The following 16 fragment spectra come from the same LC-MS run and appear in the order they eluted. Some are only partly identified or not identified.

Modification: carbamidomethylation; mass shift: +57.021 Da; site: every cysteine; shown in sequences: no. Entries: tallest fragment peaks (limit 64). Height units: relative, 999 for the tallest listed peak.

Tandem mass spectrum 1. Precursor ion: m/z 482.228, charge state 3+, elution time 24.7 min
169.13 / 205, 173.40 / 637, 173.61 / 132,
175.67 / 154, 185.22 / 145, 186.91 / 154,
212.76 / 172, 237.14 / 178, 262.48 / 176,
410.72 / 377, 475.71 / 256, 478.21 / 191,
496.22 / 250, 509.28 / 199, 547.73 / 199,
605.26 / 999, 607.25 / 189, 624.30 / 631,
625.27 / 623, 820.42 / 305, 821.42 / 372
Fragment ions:
m/z 509.28: y5
m/z 624.30: y6 +D
m/z 820.42: y8 +PV
m/z 410.72: y8²⁺
m/z 237.14: b2 +HV
m/z 496.22: b5 +GDS
m/z 625.27: b6 +E
m/z 478.21: b5-H2O
m/z 607.25: b6-H2O
m/z 605.26: b12-H2O²⁺
First choice: HVGDSEPVDGFSAK [0.90]
Order taken from the database: H1-V2, G3-S5, P7-V8, G10-K14

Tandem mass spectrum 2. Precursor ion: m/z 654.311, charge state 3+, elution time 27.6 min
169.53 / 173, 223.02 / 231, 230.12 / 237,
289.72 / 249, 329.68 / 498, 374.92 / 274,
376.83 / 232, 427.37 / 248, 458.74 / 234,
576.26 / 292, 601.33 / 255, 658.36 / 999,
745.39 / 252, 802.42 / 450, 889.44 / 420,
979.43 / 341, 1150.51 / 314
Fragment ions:
m/z 658.36: y6
m/z 329.68: y6²⁺
m/z 745.39: y7 +S
m/z 802.42: y8 +G
m/z 889.44: y9 +S
m/z 230.12: b2 +QT
First choice: QTLAGVDEEESGSPPVM[+15.9949]AK [0.90]
Order taken from the database: Q1-T2, L3-E10, P14-K19

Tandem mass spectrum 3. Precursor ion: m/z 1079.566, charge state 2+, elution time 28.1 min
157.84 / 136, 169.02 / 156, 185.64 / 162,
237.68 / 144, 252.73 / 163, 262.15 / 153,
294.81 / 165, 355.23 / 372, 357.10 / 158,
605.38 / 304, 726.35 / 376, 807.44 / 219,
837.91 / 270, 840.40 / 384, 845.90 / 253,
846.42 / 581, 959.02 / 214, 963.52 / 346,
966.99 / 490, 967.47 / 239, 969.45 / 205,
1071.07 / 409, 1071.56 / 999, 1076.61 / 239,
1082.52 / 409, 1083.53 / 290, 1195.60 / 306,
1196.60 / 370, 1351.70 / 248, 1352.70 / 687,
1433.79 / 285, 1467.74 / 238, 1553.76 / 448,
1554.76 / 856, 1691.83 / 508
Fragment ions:
m/z 726.35: y6
m/z 840.40: y7 +N
m/z 969.45: y8 +E
m/z 1082.52: y9 +L
m/z 1195.60: y10 +I
m/z 1351.70: y12 +GV
m/z 1553.76: y14 +SD
m/z 845.90: y15²⁺ +H
m/z 355.23: b4
m/z 605.38: b6 +IH
m/z 807.44: b8 +SD
m/z 963.52: b10 +GV
m/z 1076.61: b11 +I
m/z 1071.07: precursor-NH3²⁺
m/z 1071.56: precursor-NH3²⁺ M+1
m/z 1196.60: y10 M+1
First choice: LLGAIHSDGVILENPTSHER [0.90]
Order taken from the database: L1-A4, S7-D8, G9-V10, P15-R20

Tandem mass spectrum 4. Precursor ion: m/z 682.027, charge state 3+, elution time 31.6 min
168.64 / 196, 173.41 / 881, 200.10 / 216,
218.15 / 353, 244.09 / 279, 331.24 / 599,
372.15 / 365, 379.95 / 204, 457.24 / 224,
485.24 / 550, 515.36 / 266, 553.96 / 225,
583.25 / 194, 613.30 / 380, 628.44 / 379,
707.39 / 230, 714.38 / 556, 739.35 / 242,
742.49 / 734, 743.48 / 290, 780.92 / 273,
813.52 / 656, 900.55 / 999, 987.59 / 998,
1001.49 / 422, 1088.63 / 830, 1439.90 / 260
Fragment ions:
m/z 218.15: y2 +AK
m/z 331.24: y3 +I
m/z 515.36: y5 +AI
m/z 628.44: y6 +L
m/z 742.49: y7 +N
m/z 813.52: y8 +A
m/z 900.55: y9 +S
m/z 987.59: y10 +S
m/z 1088.63: y11 +T
m/z 372.15: b4
m/z 485.24: b5 +L
m/z 613.30: b6 +Q
m/z 707.39: y15-H2O²⁺
m/z 739.35: b8-H2O
m/z 457.24: a5
m/z 200.10: internal AQ
m/z 244.09: internal QD
First choice: GAQDLQGSAQTSSANLAIIAK [0.99]
Order taken from the database: G1-D4, G7-Q10, A17-I18, A20-K21

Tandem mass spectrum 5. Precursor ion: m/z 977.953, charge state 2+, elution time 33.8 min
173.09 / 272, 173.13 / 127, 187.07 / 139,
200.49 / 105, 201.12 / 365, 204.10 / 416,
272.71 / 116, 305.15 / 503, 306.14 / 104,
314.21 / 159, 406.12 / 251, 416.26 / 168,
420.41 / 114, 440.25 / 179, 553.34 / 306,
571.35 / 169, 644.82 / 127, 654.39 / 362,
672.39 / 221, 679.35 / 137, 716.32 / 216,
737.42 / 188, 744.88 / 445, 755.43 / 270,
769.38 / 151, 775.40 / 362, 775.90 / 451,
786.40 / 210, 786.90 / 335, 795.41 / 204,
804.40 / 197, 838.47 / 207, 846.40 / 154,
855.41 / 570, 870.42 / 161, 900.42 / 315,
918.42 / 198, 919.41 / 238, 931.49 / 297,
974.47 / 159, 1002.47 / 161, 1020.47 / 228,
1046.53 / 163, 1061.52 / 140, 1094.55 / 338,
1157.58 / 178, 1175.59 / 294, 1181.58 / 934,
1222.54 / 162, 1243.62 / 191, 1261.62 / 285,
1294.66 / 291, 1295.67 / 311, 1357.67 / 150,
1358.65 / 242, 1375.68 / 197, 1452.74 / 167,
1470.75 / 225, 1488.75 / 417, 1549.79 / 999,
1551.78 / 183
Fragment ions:
m/z 416.26: y4
m/z 931.49: y9
m/z 1094.55: y10 +Y
m/z 1181.58: y11 +S
m/z 1294.66: y12 +I
m/z 1452.74: y14 +GT
m/z 1549.79: y15 +P
m/z 775.40: y15²⁺
m/z 855.41: y16²⁺ +C
m/z 406.12: b3 +MNC
m/z 846.40: y16-H2O²⁺
m/z 775.90: y15²⁺ M+1
m/z 1295.67: y12 M+1
First choice: MNCPGTISYTADLDAGLR [0.90]
Order taken from the database: M1-N2, G5-T6, T10-D14, A15-R18

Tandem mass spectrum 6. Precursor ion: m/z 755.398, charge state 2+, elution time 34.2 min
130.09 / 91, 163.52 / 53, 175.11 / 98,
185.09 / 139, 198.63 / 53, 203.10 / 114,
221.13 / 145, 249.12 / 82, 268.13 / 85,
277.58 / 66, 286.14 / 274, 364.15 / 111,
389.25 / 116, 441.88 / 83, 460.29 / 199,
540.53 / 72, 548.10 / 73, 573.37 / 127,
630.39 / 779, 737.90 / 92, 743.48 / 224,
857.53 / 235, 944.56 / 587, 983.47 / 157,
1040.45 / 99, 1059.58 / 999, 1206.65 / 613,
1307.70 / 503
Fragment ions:
m/z 389.25: y3 +TLR
m/z 460.29: y4 +A
m/z 573.37: y5 +L
m/z 630.39: y6 +G
m/z 743.48: y7 +L
m/z 857.53: y8 +N
m/z 944.56: y9 +S
m/z 1059.58: y10 +D
m/z 1206.65: y11 +F
m/z 1307.70: y12 +T
m/z 203.10: b2 +TT
m/z 185.09: b2-H2O
m/z 286.14: b3-H2O
m/z 175.11: a2
m/z 221.13: internal TF-CO
m/z 249.12: internal TF
m/z 364.15: internal TFD
First choice: TTTFDSNLGLATLR [0.99]
Order taken from the database: T12-R14

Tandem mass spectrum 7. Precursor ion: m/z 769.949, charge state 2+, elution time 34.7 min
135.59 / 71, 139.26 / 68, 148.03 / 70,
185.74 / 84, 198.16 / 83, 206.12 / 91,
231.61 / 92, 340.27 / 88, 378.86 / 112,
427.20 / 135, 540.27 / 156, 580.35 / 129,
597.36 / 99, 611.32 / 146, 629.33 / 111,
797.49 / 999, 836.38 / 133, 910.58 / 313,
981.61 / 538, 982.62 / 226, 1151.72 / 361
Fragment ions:
m/z 797.49: y8
m/z 910.58: y9 +L
m/z 981.61: y10 +A
m/z 1151.72: y12 +GI
m/z 629.33: b8
m/z 427.20: b6-H2O
m/z 540.27: b7-H2O
m/z 611.32: b8-H2O
m/z 580.35: internal PGIQIA
First choice: SGTAAGIALPGIQIAAK [0.90]
Order taken from the database: S1-A5, G6-I7, P10-K17

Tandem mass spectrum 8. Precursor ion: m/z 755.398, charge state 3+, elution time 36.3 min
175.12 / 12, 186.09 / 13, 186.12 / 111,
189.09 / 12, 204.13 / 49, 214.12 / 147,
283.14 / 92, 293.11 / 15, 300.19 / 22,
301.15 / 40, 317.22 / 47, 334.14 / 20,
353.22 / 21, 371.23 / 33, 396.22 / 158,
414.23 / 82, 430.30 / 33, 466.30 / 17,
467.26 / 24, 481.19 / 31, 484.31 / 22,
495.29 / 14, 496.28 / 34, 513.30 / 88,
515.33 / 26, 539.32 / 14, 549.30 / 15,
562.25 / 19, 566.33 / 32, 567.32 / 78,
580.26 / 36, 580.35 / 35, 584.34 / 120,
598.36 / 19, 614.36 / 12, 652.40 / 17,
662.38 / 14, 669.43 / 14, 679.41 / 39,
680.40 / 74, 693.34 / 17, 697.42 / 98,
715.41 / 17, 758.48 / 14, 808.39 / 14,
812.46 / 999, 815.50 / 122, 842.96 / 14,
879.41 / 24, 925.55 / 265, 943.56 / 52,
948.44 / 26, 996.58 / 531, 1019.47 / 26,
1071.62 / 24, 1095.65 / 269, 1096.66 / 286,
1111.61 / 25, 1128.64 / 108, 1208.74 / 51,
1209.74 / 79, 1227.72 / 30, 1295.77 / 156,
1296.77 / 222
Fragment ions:
m/z 204.13: y2 +GK
m/z 317.22: y3 +L
m/z 430.30: y4 +I
m/z 758.48: y7 +SQI
m/z 815.50: y8 +G
m/z 943.56: y9 +Q
m/z 1071.62: y10 +Q
m/z 1128.64: y11 +G
m/z 1227.72: y12 +V
m/z 614.36: y12²⁺
m/z 842.96: y17²⁺
m/z 189.09: b2 +ST
m/z 481.19: b4 +YE
m/z 580.26: b5 +V
m/z 693.34: b6 +I
m/z 808.39: b7 +D
m/z 879.41: b8 +A
m/z 186.12: y2-H2O
m/z 300.19: y3-NH3
m/z 371.23: y7-NH3²⁺
m/z 925.55: y9-H2O
m/z 1111.61: y11-NH3
m/z 334.14: b3-H2O
m/z 562.25: b5-H2O
m/z 948.44: b9-H2O
m/z 1019.47: b10-H2O
First choice: STYEVIDASAVGQQGSQIILGK [0.99]
Order taken from the database: S1-T2, Y3-E4, S9-A10, S16-I18, G21-K22
Probable co-eluting peptide: NVSLVALPAEAGIVR, 2+, precursor 754.94. Ions: y1 175.12, b2 214.12, b3 301.15, b4 414.23, b5 513.30, y5 515.33, b6 584.34, b7 697.42, y7 715.41, y8 812.46, y10 996.58, y11 1095.65, y12 1208.74, y13 1295.77

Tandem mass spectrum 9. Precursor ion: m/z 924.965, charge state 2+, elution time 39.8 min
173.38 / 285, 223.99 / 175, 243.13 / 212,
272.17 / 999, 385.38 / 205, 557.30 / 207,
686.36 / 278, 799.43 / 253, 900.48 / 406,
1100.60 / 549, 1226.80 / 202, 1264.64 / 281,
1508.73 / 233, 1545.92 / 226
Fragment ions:
m/z 272.17: y2 +PR
m/z 557.30: y5 +AVD
m/z 799.43: y7 +LE
m/z 900.48: y8 +T
m/z 1100.60: y10 +SL
m/z 243.13: b2 +LE
First choice: LEVDEYSLTLEAVDPR [0.90]
Order taken from the database: L1-E2, V3-Y6, S7-L8, L10-E11, A12-D14, P15-R16

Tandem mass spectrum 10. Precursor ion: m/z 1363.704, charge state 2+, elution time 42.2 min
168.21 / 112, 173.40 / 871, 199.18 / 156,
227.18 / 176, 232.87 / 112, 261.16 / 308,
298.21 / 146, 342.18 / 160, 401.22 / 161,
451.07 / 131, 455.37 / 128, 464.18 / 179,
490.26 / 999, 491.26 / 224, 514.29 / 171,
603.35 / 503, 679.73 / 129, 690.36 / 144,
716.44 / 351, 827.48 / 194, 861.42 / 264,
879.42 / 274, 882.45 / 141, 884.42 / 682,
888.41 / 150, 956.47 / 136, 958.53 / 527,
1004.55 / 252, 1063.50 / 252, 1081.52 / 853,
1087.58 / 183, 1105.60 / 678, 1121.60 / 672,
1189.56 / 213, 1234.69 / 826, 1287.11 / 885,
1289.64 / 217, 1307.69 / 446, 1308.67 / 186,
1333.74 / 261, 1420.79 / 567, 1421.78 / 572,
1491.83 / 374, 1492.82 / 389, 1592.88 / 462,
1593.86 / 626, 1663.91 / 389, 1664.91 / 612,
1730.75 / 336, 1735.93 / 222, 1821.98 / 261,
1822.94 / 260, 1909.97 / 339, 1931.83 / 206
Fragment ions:
m/z 261.16: y2 +NK
m/z 490.26: y4 +TQ
m/z 603.35: y5 +I
m/z 716.44: y6 +L
m/z 958.53: y8 +NQ
m/z 1121.60: y9 +Y
m/z 1234.69: y10 +L
m/z 1333.74: y11 +V
m/z 1420.79: y12 +S
m/z 1491.83: y13 +A
m/z 1592.88: y14 +T
m/z 1663.91: y15 +A
m/z 1821.98: y17 +SA
m/z 227.18: b2 +LI
m/z 298.21: b3 +A
m/z 690.36: b6 +YND
m/z 1063.50: b10
m/z 827.48: y7-NH3
m/z 888.41: b8-NH3
m/z 199.18: a2
m/z 1421.78: y12 M+1
m/z 1664.91: y15 M+1
First choice: LIAYNDQSSAATASVLYNQLITQNK [0.99]
Order taken from the database: Y4-D6, Q7-S8, S9-A10, N18-Q19, T22-Q23, N24-K25

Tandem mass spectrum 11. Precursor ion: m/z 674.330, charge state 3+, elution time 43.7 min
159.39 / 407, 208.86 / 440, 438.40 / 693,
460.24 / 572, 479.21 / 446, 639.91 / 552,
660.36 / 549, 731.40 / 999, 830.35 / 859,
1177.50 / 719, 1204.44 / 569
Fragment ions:
m/z 460.24: y4
m/z 660.36: y6 +SL
m/z 731.40: y7 +A
m/z 830.35: b7
m/z 1177.50: b10 +FAE
First choice: YEDPDPIFAEIASLPSEK [0.90]
Order taken from the database: Y1-I7, F8-E10, S13-L14, P15-K18

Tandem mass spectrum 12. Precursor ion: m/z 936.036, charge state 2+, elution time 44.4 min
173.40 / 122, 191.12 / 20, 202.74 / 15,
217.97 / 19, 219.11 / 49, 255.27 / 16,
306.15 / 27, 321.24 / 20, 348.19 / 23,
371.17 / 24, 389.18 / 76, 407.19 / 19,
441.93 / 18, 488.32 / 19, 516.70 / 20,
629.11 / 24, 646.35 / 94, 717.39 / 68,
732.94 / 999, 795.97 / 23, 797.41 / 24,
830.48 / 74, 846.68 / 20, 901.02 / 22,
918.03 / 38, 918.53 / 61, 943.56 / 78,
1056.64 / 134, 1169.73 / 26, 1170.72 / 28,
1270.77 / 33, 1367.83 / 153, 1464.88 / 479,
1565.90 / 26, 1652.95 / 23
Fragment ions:
m/z 348.19: y4
m/z 646.35: y7 +GLQ
m/z 717.39: y8 +A
m/z 830.48: y9 +L
m/z 943.56: y10 +L
m/z 1056.64: y11 +L
m/z 1169.73: y12 +I
m/z 1270.77: y13 +T
m/z 1367.83: y14 +P
m/z 1464.88: y15 +P
m/z 732.94: y15²⁺
m/z 1652.95: y17 +ST
m/z 219.11: b2 +FA
m/z 306.15: b3 +S
m/z 407.19: b4 +T
m/z 389.18: b4-H2O
m/z 797.41: b8-H2O
m/z 191.12: a2
First choice: FASTPPTILLLAGLQGSGK [0.99]
Order taken from the database: F1-A2, G13-Q15, G16-K19

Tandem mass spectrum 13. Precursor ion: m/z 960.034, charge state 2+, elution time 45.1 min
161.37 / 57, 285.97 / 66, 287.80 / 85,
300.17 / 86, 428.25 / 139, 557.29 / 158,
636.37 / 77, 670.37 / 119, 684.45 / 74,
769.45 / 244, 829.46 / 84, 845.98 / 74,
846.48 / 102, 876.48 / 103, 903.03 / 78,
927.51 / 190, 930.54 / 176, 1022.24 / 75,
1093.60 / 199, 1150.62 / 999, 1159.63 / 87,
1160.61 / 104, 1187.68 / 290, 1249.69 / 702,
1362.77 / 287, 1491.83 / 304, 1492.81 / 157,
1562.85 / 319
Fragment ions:
m/z 930.54: y8
m/z 1093.60: y9 +Y
m/z 1150.62: y10 +G
m/z 1249.69: y11 +V
m/z 1362.77: y12 +I
m/z 1491.83: y13 +E
m/z 1562.85: y14 +A
m/z 845.98: y15²⁺ +K
m/z 428.25: b4
m/z 557.29: b5 +E
m/z 670.37: b6 +I
m/z 769.45: b7 +V
m/z 846.48: y15²⁺ M+1
First choice: DLKAEIVGYTNNLSLIR [0.99]
Order taken from the database: D1-L2, T10-R17

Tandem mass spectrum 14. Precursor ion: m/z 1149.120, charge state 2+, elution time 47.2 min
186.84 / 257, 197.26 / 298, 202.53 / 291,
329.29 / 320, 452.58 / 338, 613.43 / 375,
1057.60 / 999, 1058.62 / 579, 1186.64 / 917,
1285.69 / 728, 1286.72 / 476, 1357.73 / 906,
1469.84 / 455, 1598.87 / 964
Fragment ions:
m/z 1057.60: y10
m/z 1186.64: y11 +E
m/z 1469.84: y14 +LAV
m/z 1598.87: y15 +E
First choice: ALAGADSIELAVEGGTLAQLIER [0.60]

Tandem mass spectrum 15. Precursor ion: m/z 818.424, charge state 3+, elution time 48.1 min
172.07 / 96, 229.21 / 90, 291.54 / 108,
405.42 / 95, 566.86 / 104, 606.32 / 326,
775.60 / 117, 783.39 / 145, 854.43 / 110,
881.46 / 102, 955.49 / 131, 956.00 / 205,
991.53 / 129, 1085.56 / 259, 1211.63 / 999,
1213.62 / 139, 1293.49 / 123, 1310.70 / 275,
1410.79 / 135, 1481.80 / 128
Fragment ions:
m/z 783.39: y6
m/z 854.43: y7 +A
m/z 1211.63: y10 +PLF
m/z 606.32: y10²⁺
m/z 1310.70: y11 +V
m/z 955.49: y17²⁺
m/z 172.07: b2 +GN
m/z 881.46: y16-NH3²⁺
m/z 956.00: y17²⁺ M+1
First choice: GNLGMAMQGLAVVPLFAGWDLHR [0.90]
Order taken from the database: G1-N2, L3-A6, M7-V12, P14-F16, G18-R23

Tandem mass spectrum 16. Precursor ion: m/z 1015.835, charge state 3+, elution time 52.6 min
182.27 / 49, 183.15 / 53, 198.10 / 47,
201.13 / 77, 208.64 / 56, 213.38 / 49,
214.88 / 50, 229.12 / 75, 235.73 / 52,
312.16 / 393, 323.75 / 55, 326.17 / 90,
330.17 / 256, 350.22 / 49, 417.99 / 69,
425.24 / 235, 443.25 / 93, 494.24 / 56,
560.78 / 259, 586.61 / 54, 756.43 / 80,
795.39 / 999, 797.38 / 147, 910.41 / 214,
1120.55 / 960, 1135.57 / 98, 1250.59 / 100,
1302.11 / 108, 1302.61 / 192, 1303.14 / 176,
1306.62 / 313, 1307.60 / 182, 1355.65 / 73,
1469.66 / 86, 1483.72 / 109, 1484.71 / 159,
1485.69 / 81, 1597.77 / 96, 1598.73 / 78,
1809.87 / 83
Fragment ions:
m/z 494.24: y4
m/z 795.39: y7 +PGF
m/z 910.41: y8 +D
m/z 1120.55: y10 +PI
m/z 560.78: y10²⁺
m/z 1306.62: y12 +GE
m/z 1469.66: y13 +Y
m/z 229.12: b2 +DL
m/z 330.17: b3 +T
m/z 443.25: b4 +L
m/z 312.16: b3-H2O
m/z 425.24: b4-H2O
m/z 201.13: a2
m/z 326.17: internal PID
First choice: DLTLPAPTLLYSYGAYGEPIDPGFSTMR [0.90]
Order taken from the database: D1-L2, P5-A15, G17-E18, P19-I20, P22-F24, S25-R28

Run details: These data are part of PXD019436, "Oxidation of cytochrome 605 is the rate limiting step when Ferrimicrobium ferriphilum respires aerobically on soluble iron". The biological source of the sample is Ferrimicrobium acidiphilum DSM 19497. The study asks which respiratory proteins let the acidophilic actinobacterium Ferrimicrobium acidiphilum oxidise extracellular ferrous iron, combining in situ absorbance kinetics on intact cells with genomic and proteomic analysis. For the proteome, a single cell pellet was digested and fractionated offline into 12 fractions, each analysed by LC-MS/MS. Sample conditions: strain: DSM 19497; material: cells. The digestion used trypsin. The fragmentation method was HCD, and the measurements were made on Orbitrap Fusion.